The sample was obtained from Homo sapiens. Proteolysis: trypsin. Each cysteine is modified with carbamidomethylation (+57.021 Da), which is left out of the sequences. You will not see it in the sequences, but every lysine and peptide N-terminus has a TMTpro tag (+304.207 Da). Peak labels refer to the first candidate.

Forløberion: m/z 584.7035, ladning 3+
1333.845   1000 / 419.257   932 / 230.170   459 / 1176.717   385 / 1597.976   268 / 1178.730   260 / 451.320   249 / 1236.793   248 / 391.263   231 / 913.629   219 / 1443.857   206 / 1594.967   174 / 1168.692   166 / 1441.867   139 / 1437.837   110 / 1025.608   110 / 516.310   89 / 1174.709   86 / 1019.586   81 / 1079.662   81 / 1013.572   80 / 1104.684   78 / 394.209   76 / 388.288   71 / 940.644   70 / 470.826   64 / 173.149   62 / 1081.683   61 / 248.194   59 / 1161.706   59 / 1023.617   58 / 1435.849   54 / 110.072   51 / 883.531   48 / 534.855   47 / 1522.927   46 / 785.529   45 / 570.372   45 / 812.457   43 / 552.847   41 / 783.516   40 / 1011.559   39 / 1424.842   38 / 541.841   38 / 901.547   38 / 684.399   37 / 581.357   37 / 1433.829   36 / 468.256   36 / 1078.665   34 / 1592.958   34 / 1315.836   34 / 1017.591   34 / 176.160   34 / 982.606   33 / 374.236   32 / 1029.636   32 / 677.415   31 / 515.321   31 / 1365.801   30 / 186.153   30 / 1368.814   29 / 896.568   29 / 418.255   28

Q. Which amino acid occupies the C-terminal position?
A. Lysine (K)

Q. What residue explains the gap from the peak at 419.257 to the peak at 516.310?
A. Gap: 97.053 | Match: proline (P) | Residue mass: 97.053

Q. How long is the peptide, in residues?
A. 8 residues long.

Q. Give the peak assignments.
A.
ion	m/z
y1 +K	451.32
y3 +GK	940.64
y3++	470.83
y4++ +Q	534.86
y5++ +A	570.37
y6 +P	1236.79
y7 +P	1333.85
b1 +N	419.26
b2 +P	516.31
b4 +PA	684.40
b5 +Q	812.46
a1	391.26
PPAQ internal	394.21
PPAQGK internal	883.53

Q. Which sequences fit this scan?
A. NPPAQGKK (99%)

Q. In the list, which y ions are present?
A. y1, y3, y4, y5, y6 and y7.

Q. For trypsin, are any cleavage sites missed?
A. 1 left uncut: after K7.

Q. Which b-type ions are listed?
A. b1, b2, b4 and b5.

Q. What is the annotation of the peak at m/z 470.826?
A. The annotation at m/z 470.826 is y3++, which stands for the last 3 residues (GKK), charge 2+.